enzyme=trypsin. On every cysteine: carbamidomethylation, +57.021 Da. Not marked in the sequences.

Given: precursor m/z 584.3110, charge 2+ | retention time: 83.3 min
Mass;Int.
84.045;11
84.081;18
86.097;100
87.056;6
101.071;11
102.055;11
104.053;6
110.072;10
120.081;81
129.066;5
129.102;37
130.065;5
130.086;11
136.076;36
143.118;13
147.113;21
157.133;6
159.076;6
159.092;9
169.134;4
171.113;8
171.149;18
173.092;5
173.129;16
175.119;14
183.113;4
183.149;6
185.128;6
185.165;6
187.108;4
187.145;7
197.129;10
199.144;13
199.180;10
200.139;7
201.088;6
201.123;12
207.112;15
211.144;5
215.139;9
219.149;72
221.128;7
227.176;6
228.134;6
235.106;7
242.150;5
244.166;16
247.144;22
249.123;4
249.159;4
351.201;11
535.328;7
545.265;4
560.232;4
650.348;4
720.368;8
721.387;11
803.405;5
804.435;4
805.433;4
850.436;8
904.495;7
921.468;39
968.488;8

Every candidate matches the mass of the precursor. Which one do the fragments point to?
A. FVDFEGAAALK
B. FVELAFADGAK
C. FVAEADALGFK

C; FVAEADALGFK.

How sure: 0.90
Fragment annotation: 84.05 is imm(E-H2O) | 84.08 is imm(K-NH3) | 86.10 is imm(L/I) | 102.06 is imm(E) | 120.08 is imm(F) | 129.10 is y1-H2O | 130.09 is y1-NH3 | 143.12 is int VA-CO | 147.11 is y1 | 157.13 is int AL-CO | 171.11 is int VA | 173.09 is int AE-CO | 185.13 is int AL | 201.09 is int AE | 219.15 is a2 | 242.15 is int ALG | 247.14 is b2 | 351.20 is y3 | 535.33 is y5 | 650.35 is y6 | 721.39 is y7 | 850.44 is y8 | 921.47 is y9